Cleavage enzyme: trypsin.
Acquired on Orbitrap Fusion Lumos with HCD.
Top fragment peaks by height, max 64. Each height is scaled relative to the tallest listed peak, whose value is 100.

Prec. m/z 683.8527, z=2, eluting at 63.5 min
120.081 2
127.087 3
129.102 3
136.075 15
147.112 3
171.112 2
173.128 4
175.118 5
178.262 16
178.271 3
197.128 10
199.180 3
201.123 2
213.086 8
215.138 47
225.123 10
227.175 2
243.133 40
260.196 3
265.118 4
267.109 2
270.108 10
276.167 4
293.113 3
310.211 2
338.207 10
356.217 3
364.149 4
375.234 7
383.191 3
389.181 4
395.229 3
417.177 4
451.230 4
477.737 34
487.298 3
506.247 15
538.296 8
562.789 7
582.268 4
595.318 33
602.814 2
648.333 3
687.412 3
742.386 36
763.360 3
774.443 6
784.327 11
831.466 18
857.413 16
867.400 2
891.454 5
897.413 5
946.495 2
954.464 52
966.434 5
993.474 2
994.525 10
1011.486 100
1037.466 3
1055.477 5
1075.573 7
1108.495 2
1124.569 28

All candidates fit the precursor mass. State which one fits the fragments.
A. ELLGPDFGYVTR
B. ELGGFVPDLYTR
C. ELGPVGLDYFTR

A, which is ELLGPDFGYVTR. Matches among the b and y ions: 15 for A, 5 for B and 5 for C.

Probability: 99%
Peaks accounted for:
- Imm-F, 120.081
- Imm-Y, 136.075
- int(LG), 171.112
- int(VT-CO), 173.128
- y1+, 175.118
- int(LL-CO), 199.180
- int(VT), 201.123
- int(PD), 213.086
- a2+, 215.138
- b2-H2O+, 225.123
- int(LL), 227.175
- b2+, 243.133
- int(GPD), 270.108
- y2+, 276.167
- b3-H2O+, 338.207
- b3+, 356.217
- y3+, 375.234
- int(LGPD), 383.191
- b4-H2O+, 395.229
- int(GPDF), 417.177
- y8++, 477.737
- y9++, 506.247
- y4+, 538.296
- y10++, 562.789
- y5+, 595.318
- y6+, 742.386
- y7+, 857.413
- y8+, 954.464
- y9-H2O+, 993.474
- y9+, 1011.486
- y10+, 1124.569
Looks chimeric with: HEALMSDLSAYGSSIQALR (3+, m/z 683.67): b2+ 267.109, b4+ 451.230, y4+ 487.298, b5+ 582.268, y6+ 687.412, y7+ 774.443, b7+ 784.327, y8+ 831.466, b8+ 897.413, y9+ 994.525, b10+ 1055.477